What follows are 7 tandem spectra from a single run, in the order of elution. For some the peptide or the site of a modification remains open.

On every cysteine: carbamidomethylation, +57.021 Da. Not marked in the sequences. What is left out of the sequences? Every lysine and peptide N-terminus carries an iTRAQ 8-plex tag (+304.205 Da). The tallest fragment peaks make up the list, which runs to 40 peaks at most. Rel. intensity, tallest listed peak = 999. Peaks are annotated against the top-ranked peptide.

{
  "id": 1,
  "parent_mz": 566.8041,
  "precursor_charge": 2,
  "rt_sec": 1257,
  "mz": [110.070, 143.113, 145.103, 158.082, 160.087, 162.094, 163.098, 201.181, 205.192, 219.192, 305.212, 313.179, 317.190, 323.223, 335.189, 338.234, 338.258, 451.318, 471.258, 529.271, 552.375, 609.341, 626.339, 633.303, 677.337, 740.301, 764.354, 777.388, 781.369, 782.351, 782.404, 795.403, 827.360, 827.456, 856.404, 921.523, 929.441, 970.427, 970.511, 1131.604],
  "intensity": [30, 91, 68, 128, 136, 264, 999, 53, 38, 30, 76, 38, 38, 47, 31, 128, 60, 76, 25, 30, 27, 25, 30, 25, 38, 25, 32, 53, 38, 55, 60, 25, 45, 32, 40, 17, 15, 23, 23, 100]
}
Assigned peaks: no assignments
Possible sequences: no peptide assigned

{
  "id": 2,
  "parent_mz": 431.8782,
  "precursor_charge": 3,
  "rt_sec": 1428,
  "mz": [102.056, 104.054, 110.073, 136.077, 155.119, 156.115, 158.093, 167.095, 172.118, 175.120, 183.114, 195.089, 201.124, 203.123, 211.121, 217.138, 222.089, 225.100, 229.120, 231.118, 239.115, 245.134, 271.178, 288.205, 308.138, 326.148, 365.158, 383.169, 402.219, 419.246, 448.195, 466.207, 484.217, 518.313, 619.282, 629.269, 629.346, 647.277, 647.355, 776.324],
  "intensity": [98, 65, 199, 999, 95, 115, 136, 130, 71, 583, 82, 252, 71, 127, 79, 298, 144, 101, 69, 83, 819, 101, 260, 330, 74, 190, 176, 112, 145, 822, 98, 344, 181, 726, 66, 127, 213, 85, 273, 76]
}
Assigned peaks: no assignments
Possible sequences: unknown

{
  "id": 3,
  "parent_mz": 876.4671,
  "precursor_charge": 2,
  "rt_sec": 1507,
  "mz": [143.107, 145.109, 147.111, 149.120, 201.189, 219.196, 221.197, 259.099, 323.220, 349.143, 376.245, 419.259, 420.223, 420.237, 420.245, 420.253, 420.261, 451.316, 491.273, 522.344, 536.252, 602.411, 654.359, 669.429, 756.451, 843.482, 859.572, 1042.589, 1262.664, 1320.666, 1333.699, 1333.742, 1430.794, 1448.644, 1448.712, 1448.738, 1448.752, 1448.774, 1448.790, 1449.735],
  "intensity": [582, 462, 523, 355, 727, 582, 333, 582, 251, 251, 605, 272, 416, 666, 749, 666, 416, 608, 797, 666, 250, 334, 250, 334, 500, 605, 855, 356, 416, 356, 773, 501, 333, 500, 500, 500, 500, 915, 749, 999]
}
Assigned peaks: y1 = 451.316, y3 = 669.429, y4 = 756.451, y5 = 843.482, y7 = 1042.589, y9 = 1262.664, y10 = 1333.699, b1 = 419.259
Possible sequences:
1) NAYGQASSFAK (confidence 85%)
Monoisotopic mass: 1750.9464 Da | Cleavages seen: 7 of 10

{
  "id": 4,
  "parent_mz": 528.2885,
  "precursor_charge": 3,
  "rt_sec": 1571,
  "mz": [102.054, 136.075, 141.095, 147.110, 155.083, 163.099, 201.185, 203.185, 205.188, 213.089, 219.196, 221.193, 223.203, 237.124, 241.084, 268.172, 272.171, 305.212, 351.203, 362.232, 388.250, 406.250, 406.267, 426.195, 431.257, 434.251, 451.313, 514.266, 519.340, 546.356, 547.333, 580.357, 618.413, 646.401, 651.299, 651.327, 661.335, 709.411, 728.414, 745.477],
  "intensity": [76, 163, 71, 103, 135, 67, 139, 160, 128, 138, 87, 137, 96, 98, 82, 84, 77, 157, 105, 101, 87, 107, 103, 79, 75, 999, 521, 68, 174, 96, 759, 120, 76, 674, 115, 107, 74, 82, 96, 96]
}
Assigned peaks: no assignments
Possible sequences: none found

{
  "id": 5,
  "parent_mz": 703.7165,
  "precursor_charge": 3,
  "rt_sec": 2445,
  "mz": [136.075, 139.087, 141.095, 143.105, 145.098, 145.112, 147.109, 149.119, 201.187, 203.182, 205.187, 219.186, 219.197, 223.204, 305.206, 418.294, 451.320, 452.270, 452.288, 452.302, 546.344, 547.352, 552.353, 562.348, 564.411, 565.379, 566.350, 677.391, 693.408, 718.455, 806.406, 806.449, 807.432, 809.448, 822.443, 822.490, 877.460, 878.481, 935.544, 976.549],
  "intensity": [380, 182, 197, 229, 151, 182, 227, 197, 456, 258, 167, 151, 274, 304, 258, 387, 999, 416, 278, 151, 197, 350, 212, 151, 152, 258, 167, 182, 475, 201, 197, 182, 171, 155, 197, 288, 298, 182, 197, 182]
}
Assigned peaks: y1 = 451.320
Possible sequences:
1) ELNAEPSQM(ox)QIPK (confidence 30%)
2) TRPTTDSPAGASPDK (confidence 15%)

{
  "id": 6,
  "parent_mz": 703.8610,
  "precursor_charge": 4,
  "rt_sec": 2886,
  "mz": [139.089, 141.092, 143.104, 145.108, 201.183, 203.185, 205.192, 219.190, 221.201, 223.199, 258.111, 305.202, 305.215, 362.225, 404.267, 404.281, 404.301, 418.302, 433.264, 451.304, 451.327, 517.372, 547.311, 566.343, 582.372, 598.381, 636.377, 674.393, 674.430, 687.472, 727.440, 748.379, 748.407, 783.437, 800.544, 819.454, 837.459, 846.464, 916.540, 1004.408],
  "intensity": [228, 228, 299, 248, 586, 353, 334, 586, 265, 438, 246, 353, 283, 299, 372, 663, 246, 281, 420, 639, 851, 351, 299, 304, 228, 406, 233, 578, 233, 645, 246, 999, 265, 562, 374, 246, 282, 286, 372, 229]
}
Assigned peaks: no assignments
Possible sequences: no peptide assigned

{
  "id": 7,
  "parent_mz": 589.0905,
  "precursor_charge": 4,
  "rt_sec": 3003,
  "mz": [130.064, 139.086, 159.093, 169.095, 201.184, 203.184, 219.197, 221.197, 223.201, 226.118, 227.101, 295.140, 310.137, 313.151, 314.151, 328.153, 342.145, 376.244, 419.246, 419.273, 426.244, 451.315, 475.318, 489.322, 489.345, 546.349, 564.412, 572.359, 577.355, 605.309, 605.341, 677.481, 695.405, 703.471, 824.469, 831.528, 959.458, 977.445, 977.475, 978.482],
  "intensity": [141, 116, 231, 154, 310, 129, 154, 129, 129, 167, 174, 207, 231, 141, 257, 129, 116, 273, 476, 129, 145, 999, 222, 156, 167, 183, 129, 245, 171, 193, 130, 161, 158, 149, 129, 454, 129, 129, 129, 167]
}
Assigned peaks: no assignments
Possible sequences: not identified

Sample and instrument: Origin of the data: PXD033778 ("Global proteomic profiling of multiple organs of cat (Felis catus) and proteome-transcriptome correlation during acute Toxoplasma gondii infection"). organism=Felis catus. The digesting enzyme was trypsin. These spectra were measured on TripleTOF 5600.